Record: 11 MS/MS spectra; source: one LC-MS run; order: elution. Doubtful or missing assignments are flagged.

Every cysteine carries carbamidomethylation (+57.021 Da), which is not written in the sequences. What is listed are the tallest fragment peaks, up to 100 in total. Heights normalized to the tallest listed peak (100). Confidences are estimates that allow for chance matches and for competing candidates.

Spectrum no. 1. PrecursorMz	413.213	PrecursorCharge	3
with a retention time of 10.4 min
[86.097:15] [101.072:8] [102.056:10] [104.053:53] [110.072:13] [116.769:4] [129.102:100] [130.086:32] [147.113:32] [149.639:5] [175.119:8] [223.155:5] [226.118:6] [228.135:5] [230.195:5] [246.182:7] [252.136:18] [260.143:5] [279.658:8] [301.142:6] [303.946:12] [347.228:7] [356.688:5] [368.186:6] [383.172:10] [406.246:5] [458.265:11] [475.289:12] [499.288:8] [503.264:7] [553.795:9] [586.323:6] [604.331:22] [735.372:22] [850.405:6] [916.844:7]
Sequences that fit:
1) MKKN[Deamidated]MEQTVK: 98%
Assignments: y1-H2O (129.10), immonium M (104.05), y1 (147.11), y1-NH3 (130.09), y5 (604.33), y6 (735.37), b4++ (252.14), y4 (475.29), y4-NH3 (458.27), immonium E (102.06), y9++ (553.80), immonium Q (101.07), b4 (503.26), y3 (347.23), y2 (246.18), y5-H2O (586.32), y7 (850.41), y6++ (368.19), b2 (260.14)

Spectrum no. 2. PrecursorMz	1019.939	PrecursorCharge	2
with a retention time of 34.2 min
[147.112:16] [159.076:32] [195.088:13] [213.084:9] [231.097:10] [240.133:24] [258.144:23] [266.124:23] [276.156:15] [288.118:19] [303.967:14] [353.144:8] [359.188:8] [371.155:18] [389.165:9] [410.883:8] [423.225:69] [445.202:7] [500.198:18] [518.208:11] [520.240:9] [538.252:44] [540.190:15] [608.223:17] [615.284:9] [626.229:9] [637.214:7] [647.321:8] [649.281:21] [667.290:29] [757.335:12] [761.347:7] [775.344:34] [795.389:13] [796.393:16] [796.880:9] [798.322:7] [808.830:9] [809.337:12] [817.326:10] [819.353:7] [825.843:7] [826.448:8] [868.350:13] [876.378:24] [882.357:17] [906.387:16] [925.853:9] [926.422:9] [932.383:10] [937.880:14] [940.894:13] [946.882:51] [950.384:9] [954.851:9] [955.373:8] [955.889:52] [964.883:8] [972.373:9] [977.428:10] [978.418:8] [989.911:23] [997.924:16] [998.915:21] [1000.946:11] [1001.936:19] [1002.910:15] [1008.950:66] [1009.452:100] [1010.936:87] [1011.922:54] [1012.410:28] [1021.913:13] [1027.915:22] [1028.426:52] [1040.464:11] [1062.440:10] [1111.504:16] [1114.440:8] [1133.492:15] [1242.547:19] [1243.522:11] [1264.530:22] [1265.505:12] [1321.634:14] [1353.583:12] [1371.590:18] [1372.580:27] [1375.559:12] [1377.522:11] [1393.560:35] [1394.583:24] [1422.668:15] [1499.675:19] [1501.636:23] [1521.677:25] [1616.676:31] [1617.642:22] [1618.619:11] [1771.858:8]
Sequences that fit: unidentified

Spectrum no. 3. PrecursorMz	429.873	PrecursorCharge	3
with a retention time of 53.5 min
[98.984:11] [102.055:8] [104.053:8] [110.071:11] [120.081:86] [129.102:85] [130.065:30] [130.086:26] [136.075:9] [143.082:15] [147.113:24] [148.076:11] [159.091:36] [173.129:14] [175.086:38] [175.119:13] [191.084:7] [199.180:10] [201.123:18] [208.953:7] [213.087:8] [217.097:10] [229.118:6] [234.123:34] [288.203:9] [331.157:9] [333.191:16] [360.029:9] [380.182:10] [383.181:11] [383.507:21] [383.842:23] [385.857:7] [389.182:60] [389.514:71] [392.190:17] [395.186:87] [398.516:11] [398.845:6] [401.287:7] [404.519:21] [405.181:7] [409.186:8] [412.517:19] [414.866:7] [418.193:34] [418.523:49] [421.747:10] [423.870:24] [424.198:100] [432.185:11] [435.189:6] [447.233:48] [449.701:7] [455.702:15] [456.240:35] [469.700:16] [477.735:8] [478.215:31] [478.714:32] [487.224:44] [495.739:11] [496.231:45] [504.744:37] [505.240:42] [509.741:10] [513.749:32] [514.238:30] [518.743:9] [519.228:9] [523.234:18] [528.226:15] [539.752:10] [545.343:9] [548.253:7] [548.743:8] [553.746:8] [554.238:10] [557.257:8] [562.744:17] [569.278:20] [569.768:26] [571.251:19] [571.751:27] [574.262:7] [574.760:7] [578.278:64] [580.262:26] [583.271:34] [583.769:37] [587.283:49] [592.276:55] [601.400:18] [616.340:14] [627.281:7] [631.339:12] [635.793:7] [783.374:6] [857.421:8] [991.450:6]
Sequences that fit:
1) NFDKVLAEWK, carrying a calcium ion in place of two protons (+37.947 Da) at an undetermined site: 90%
Assignments: precursor-NH3+++ (424.20), immonium F (120.08), y1-H2O (129.10), y9-H2O++ (578.28), y9++ (587.28), y7-H2O++ (447.23), b4-H2O (487.22), b4 (505.24), y8-H2O++ (504.74), immonium W (159.09), y7++ (456.24), a2 (234.12), y8++ (513.75), b8++ isotope (478.71), b8++ (478.22), y1-NH3 (130.09), y1 (147.11), precursor-H2O+++ (423.87), b9++ (571.25), y6++ (392.19), b9-NH3++ (562.74), y2 (333.19), b8-NH3++ (469.70), y6-H2O++ (383.18), y6 (783.37)

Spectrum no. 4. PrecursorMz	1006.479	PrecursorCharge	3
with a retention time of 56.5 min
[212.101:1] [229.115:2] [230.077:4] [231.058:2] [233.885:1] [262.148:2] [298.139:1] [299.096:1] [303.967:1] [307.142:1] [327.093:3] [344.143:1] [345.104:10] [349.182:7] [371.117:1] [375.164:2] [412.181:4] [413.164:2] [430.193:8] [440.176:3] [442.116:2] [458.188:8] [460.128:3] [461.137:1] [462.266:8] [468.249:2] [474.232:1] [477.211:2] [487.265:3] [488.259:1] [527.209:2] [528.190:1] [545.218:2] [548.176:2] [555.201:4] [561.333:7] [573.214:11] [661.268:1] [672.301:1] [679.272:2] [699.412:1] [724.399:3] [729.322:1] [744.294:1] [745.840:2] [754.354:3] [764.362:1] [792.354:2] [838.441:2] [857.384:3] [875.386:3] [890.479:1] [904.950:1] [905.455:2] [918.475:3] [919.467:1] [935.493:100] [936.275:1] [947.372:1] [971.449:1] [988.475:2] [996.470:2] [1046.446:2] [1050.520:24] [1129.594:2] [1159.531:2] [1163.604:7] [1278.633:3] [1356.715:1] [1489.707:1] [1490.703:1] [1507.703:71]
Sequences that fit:
1) VGDSPCIGAGGYADNNLGAVSTTGHGESILK: 35%
Assignments: b9 (857.38), y11 (1129.59), y14 (1356.72), b7 (729.32)

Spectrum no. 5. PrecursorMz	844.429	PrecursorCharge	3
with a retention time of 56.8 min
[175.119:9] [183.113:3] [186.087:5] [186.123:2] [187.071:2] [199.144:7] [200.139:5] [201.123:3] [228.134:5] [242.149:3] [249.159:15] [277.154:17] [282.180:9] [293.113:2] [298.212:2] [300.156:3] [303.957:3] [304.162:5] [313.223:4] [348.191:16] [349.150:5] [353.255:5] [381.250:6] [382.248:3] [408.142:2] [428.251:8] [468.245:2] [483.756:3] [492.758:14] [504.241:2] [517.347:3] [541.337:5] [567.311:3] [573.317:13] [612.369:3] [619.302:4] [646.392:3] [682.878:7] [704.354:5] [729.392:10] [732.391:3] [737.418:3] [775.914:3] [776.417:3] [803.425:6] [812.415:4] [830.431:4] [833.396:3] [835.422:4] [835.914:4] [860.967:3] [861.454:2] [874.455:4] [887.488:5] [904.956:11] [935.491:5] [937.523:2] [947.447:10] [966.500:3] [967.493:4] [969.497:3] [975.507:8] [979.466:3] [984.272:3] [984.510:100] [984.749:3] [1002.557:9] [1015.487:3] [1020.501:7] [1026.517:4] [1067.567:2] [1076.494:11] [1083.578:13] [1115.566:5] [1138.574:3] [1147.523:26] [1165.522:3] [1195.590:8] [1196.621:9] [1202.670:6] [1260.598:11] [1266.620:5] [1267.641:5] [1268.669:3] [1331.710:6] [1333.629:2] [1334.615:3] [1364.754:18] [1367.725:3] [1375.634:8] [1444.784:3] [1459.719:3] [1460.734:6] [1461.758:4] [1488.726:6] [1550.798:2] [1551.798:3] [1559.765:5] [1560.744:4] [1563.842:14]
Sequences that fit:
1) IYAMNSEGLGEPALVPGTPKAEER at M+2: 98%
Assignments: y9 (984.51), b11-H2O (1147.52), y13 (1364.75), b2 (277.15), b3 (348.19), a2 (249.16), y9++ (492.76), y10 (1083.58), y6 (729.39), y1 (175.12), PAL internal (282.18), y13++ (682.88), PALV internal (381.25), KA internal (200.14), GLG internal (228.13), y2 (304.16), y7 (830.43), y7-H2O (812.42), y9-NH3 (967.49), b11 (1165.52), y9-H2O++ (483.76), y15 isotope (1551.80), y15++ isotope (776.42), y17++ (860.97), y15++ (775.91), b9 (979.47), EGL internal (300.16), y9-H2O (966.50), y4 (504.24), EG internal (187.07), y15 (1550.80)

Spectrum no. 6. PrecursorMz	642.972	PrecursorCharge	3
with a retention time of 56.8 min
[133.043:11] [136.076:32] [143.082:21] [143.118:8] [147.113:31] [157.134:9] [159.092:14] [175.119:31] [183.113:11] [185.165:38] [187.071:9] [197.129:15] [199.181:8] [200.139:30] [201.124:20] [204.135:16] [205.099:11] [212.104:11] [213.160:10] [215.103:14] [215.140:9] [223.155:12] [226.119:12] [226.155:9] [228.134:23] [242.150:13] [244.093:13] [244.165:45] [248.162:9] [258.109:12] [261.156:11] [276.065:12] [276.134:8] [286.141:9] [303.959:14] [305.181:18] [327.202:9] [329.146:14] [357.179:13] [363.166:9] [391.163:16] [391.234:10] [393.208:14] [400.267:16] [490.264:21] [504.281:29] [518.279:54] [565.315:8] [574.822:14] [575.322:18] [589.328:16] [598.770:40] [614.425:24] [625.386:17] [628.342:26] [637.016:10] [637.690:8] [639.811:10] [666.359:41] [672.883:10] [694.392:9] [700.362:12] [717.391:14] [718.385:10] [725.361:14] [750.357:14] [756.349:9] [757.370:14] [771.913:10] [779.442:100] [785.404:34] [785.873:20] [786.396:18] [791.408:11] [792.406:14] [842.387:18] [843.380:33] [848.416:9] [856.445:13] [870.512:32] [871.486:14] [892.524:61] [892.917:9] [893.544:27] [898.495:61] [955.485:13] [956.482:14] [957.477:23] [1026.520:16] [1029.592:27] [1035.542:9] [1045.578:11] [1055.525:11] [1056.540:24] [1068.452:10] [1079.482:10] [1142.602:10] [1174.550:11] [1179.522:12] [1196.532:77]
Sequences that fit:
1) AAVDAGFVPNDMQVGQTGK and a sodium ion in place of a proton (+21.982 Da), position not fixed by the fragments: 90%
Assignments: y11 (1196.53), y11++ (598.77), y16++ (843.38), y1 (147.11), y5 (490.26), b2 (143.08), y15++ (785.87), y3 (305.18), DAGF internal (391.16), y6 (589.33), y2 (204.14), y7 (717.39), y14++ (750.36), b3 (242.15), DAG internal (244.09), b4 (357.18), y7-NH3 (700.36), y11-NH3 (1179.52), b11 (1079.48), y17++ (892.92), AVD internal (286.14), y8 (848.42), AGF internal (276.13)

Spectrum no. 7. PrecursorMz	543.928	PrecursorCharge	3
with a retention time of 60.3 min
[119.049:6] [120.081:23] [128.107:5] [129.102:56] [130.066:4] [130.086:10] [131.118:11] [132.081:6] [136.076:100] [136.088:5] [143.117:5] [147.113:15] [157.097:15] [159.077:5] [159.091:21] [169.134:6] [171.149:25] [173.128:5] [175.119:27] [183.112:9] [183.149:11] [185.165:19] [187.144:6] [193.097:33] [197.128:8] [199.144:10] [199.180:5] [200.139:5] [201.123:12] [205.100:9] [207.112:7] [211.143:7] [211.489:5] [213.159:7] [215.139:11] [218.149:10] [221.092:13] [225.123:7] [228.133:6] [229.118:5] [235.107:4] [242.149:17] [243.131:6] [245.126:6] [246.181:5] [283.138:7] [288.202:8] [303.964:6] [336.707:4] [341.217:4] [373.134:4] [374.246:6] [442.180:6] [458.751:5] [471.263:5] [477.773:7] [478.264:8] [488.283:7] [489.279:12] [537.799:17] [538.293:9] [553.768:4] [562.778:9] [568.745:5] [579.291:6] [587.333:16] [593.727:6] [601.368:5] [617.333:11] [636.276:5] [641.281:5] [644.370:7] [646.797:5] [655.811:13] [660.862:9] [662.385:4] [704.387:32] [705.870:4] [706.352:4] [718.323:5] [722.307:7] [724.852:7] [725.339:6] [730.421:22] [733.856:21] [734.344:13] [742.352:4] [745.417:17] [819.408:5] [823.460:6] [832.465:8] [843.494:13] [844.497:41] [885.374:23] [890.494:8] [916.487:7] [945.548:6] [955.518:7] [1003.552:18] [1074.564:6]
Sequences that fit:
1) YGVGEPLESESLIAK and a potassium ion in place of a proton (+37.956 Da), position not fixed by the fragments: 40%
Assignments: immonium Y (136.08), y1-H2O (129.10), a2 (193.10), y14++ (733.86), y1 (147.11), y12++ (655.81), b2 (221.09), y2-NH3 (201.12), y1-NH3 (130.09), y2 (218.15), y10++ (562.78), y14-H2O++ (724.85), y14-NH3++ (725.34), y2-H2O (200.14), y12-H2O++ (646.80), y10-H2O++ (553.77)

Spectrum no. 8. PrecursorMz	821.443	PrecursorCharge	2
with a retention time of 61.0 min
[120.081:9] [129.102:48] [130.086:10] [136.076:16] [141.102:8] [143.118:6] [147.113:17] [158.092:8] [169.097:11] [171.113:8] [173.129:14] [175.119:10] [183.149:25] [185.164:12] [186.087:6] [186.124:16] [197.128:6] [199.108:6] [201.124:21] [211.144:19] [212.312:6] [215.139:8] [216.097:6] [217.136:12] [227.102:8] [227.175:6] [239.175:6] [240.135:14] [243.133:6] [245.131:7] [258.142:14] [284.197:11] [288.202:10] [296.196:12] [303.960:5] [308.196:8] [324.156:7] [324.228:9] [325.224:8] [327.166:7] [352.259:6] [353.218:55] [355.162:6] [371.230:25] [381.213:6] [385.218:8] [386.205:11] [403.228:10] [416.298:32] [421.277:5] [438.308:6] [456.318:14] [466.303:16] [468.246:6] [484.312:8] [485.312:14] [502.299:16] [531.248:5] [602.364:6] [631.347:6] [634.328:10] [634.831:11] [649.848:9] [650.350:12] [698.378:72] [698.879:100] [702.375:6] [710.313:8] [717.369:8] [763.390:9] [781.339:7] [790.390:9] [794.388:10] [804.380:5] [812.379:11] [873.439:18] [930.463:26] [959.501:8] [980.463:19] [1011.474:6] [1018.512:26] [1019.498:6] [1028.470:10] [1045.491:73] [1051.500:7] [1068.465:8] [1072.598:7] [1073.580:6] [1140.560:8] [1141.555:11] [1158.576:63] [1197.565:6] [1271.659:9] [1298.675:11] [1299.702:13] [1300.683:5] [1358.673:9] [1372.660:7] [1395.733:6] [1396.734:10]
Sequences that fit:
1) LGISILN[Deamidated]GGNAEVQQK: 99%
Assignments: y10 (1045.49), y11 (1158.58), b4-H2O (353.22), y1-H2O (129.10), y9 (930.46), b4 (371.23), y8 (873.44), y1 (147.11), y4 (502.30), b5-H2O (466.30), y2-NH3 (258.14), a5 (456.32), y3-NH3 (386.21), b3 (284.20), y11-NH3 (1141.56), y3 (403.23), y10-NH3 (1028.47), y1-NH3 (130.09), y12 (1271.66), b2 (171.11), b5 (484.31), y3-H2O (385.22), y11-H2O (1140.56), y5 (631.35), y6 (702.38), a2 (143.12)

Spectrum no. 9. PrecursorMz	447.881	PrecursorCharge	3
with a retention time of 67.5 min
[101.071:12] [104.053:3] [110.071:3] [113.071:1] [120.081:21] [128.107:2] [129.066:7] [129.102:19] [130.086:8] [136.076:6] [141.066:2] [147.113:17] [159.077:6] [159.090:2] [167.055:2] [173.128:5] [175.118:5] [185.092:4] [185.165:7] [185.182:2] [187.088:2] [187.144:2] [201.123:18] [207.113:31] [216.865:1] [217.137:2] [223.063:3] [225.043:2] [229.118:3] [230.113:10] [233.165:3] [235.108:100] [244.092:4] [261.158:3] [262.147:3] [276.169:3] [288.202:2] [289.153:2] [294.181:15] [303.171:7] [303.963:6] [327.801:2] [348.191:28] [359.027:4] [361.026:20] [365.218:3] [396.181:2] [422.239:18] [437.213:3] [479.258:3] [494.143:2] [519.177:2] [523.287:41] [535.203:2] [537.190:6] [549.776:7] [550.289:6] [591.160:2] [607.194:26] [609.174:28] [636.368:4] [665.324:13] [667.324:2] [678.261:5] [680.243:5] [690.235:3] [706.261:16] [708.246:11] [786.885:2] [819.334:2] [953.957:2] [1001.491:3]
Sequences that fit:
1) GADPEDVITGAFK + a sodium ion in place of a proton (+21.982 Da) (site open): 90%
Assignments: y5 (523.29), y3-NH3 (348.19), b6 (607.19), immonium F (120.08), y1-H2O (129.10), y4 (422.24), y1 (147.11), b7 (706.26), y2 (294.18), a2 (101.07), TGA internal (230.11), y1-NH3 (130.09), b2 (129.07), y10++ (549.78), y6 (636.37), b3 (244.09), y3 (365.22), y9 (1001.49), y2-H2O (276.17), y5++ (262.15)

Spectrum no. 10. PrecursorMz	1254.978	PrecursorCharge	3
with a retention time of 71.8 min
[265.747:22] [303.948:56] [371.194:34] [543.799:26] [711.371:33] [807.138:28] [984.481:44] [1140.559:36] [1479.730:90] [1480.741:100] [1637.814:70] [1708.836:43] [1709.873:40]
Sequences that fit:
1) QLEPVKVTVGDSASLQCQLAGTPEIGVSWYKGDTK at M+1: 60%
Assignments: y13 isotope (1480.74), y13 (1479.73), y15 (1637.81), y8 (984.48), y16 (1708.84), y10 (1140.56), b3 (371.19), y6 (711.37)

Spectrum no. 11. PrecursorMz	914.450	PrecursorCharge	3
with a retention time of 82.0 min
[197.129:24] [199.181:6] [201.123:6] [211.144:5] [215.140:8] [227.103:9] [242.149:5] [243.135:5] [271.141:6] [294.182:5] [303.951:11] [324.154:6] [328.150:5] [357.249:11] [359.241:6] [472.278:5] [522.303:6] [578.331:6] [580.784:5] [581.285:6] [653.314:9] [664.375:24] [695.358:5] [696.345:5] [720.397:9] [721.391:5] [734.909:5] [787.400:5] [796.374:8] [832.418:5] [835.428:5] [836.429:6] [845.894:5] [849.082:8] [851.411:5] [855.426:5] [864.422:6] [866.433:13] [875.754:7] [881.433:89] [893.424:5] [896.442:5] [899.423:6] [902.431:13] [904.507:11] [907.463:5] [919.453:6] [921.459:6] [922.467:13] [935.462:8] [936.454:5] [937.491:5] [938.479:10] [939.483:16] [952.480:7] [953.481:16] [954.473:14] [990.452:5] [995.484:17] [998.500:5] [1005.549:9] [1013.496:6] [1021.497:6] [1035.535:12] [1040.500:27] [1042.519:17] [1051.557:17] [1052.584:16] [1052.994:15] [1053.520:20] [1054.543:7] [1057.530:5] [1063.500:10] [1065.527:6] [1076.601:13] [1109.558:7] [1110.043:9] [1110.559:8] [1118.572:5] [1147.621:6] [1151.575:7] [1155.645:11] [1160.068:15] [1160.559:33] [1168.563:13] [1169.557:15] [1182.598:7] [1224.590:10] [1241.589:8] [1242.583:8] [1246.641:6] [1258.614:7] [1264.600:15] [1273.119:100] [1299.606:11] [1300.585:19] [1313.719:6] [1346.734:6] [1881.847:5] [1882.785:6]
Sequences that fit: unidentified

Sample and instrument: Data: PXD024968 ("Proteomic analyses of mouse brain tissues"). Sample origin: Mus musculus. The peptides come from proteins digested with trypsin. Instrument: Q Exactive HF (fragmentation by HCD).